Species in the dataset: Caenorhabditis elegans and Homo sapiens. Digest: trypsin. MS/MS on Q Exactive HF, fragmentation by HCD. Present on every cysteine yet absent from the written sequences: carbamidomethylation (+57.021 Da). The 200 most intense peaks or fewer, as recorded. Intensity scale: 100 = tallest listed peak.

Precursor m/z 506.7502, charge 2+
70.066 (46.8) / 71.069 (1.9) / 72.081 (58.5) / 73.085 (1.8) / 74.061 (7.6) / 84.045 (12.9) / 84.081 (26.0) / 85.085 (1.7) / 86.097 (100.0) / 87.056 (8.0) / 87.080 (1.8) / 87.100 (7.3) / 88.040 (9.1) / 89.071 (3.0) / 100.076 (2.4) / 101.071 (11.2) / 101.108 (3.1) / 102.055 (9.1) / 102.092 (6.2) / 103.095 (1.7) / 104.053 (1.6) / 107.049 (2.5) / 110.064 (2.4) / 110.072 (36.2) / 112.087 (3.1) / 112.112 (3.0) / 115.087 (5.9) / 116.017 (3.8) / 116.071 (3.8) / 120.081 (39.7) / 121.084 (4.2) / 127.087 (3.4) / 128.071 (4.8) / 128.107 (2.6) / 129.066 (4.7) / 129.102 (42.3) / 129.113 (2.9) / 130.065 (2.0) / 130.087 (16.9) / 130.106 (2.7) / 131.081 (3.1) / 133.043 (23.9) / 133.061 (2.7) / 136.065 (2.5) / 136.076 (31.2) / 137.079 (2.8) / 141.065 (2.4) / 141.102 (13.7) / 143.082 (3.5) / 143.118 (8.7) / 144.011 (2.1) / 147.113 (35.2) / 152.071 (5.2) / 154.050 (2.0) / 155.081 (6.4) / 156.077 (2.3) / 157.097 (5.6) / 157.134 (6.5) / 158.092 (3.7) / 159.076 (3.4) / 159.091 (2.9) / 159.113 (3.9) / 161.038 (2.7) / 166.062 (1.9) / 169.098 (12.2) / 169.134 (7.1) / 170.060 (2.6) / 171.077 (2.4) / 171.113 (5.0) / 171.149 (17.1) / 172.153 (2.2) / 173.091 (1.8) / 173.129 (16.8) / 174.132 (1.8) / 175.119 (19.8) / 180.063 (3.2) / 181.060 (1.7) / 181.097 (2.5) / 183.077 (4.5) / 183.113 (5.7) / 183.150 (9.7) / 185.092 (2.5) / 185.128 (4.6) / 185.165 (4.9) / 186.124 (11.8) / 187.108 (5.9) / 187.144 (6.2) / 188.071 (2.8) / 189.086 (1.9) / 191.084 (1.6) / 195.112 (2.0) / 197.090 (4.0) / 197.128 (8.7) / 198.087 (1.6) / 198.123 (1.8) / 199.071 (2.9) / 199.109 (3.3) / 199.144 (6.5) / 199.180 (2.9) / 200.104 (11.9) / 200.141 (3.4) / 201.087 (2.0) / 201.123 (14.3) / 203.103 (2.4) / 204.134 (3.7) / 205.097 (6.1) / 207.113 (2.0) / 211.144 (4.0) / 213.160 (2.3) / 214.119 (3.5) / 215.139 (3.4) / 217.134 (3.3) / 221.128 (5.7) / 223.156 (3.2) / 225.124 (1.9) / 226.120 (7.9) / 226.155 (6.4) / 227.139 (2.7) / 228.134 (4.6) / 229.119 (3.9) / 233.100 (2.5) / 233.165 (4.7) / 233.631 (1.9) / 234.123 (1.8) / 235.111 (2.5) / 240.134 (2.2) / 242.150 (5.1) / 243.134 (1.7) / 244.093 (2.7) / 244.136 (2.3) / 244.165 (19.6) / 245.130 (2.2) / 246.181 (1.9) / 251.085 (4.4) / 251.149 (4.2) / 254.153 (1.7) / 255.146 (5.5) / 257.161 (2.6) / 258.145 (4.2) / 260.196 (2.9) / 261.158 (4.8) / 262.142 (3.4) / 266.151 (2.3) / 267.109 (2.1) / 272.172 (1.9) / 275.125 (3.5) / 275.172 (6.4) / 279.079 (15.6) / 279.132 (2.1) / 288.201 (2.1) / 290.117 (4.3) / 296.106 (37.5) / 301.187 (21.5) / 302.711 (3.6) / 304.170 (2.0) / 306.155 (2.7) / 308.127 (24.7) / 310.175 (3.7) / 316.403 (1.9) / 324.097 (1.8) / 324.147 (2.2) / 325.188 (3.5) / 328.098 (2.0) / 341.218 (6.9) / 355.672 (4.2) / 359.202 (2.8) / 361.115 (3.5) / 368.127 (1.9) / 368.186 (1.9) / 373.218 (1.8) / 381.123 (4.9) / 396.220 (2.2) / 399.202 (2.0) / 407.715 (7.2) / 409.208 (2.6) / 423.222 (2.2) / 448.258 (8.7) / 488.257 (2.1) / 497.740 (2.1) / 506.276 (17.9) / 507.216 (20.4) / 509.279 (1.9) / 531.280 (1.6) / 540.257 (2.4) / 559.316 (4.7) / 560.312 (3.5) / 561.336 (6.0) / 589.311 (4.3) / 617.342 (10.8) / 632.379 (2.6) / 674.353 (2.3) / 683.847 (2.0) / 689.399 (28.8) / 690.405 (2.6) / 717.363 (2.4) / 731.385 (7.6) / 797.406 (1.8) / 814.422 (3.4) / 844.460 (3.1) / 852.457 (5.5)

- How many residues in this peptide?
  9 residues long.

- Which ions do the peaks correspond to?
  70.066 -> imm(P), 71.069 -> imm(P) iso1, 84.081 -> imm(K-NH3), 85.085 -> imm(K-NH3) iso1, 86.097 -> imm(L/I), 87.100 -> imm(L/I) iso1, 101.108 -> imm(K), 120.081 -> imm(F), 121.084 -> imm(F) iso1, 129.102 -> y1-H2O, 130.087 -> y1-NH3, 133.043 -> a1, 136.076 -> imm(Y), 137.079 -> imm(Y) iso1, 147.113 -> y1, 226.155 -> y2-H2O, 227.139 -> y2-NH3, 242.150 -> int GAL, 244.165 -> y2, 296.106 -> a2, 301.187 -> y3, 381.123 -> b3, 448.258 -> y4, 497.740 -> prec-H2O++, 561.336 -> y5, 632.379 -> y6, 689.399 -> y7, 690.405 -> y7 iso1, 852.457 -> y8

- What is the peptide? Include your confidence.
  CYGALFGPK
Certainty: secure, 99%

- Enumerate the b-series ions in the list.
  b3.

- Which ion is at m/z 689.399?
  The annotation at m/z 689.399 is y7, which stands for the last 7 residues (GALFGPK), charge 1+.

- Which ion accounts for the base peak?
  The peak at m/z 86.097 is imm(L/I): the immonium ion of leucine or isoleucine.

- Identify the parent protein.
  Cysteine-rich protein 1 (valv-1, Q17522, Caenorhabditis elegans), residues 57 to 65.